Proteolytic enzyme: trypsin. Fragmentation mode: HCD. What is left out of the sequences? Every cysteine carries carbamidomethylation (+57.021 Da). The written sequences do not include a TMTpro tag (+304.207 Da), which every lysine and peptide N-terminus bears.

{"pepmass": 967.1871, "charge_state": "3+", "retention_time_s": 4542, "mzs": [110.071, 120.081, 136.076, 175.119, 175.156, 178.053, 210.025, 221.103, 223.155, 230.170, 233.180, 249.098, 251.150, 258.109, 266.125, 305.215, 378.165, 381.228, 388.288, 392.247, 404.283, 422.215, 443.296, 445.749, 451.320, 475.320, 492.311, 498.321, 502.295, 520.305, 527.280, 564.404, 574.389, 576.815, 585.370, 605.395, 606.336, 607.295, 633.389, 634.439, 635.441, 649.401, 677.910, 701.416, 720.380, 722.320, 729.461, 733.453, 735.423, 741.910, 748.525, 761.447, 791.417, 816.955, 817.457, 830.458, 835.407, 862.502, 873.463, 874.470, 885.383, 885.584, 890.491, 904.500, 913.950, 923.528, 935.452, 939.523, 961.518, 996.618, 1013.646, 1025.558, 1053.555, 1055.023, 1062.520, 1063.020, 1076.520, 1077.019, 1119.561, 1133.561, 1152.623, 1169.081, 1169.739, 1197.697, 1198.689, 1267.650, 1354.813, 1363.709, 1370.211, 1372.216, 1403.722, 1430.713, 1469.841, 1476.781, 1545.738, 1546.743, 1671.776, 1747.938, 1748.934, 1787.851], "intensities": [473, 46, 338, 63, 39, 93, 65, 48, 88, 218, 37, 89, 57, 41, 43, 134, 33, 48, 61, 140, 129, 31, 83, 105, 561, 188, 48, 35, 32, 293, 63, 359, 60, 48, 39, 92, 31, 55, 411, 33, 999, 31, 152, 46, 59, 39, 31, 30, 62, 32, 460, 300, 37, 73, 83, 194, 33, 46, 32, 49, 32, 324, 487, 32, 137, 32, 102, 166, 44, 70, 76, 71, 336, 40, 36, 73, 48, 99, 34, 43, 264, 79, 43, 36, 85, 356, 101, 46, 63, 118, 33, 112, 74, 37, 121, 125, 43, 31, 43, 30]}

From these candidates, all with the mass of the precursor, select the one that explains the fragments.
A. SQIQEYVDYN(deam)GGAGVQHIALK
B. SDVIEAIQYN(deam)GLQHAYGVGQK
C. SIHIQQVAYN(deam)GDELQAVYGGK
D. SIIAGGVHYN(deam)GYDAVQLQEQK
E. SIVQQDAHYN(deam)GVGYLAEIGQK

A, that is, SQIQEYVDYN(deam)GGAGVQHIALK.

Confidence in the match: very high
Peak annotations:
ion	m/z
y1	451.320
y2	564.404
y3	635.441
y4	748.525
y5	885.584
y5^2+	443.296
y6	1013.646
y8	1169.739
y8^2+	585.370
y10^2+	649.401
y11	1354.813
y11^2+	677.910
y12	1469.841
y12^2+	735.423
y13^2+	816.955
y14	1747.938
y14^2+	874.470
b1	392.247
b2	520.305
b3	633.389
b4	761.447
b5	890.491
b6	1053.555
b7	1152.623
b8	1267.650
b9	1430.713
b10	1545.738
b14	1787.851
b17^2+	1076.520
y6-NH3	996.618
b2-H2O	502.295
b5-NH3	873.463
a2	492.311
a3	605.395
a4	733.453
a5	862.502
a6	1025.558
parent-NH3^3+	961.518
internal-HI-CO	223.155
internal-HI	251.150
internal-QE	258.109
internal-QH	266.125
internal-YVD	378.165
internal-GVQH	422.215
Imm-H	110.071
Imm-Y	136.076
cleaved tag	305.215
y13^2+ 13C	817.457
b17^2+ 13C	1077.019
b10 13C	1546.743
y14 13C	1748.934